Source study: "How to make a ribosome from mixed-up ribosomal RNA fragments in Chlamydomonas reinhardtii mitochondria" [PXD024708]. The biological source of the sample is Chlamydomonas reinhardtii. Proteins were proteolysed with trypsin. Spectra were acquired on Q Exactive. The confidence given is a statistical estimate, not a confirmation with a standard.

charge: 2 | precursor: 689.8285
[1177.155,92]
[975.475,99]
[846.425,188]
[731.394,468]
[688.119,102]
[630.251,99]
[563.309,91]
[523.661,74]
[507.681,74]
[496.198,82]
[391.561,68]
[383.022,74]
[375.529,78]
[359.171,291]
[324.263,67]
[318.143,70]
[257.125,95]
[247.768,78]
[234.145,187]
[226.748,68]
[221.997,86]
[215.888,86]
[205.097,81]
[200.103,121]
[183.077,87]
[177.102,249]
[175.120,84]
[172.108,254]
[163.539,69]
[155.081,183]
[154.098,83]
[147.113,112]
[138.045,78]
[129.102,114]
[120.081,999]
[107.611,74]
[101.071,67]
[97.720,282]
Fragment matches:
ion	m/z
y1	147.113
y2	234.145
y5	563.309
y7	731.394
y8	846.425
y9	975.475
b2	200.103
b3	257.125
y1-18	129.102
b2-17	183.077
b6-18	630.251
a1	101.071
a2	172.108
internal GF-28	177.102
internal GF	205.097
Imm-F	120.081
Top candidate: QAGFEDPATEVSK [99%]
Elemental formula: C59H91N15O23
Calculated monoisotopic mass: 1377.6412 Da
Matched intensity: 60%
Cleavages seen: 8 of 12
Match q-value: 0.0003
Protein's organism: Chlamydomonas reinhardtii
Measured neutral mass: 1377.642 Da
Stretches of unproven order: Q1-A2, P7-A8, T9-V11